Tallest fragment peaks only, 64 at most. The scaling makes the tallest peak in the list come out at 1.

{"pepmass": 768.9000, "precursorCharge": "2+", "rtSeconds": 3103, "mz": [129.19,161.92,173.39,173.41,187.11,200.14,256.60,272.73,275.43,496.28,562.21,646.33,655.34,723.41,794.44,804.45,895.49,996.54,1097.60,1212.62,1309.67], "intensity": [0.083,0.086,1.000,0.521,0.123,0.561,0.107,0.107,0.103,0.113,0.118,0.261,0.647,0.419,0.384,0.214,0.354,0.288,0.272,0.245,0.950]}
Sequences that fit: unknown

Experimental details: The sample comes from Ferrimicrobium acidiphilum DSM 19497. Sample details: run type: fraction series; strain: DSM 19497; material: cells; fraction: basic reverse phase fraction 07. Digestion enzyme: trypsin. Fragmentation: HCD; instrument: Orbitrap Fusion.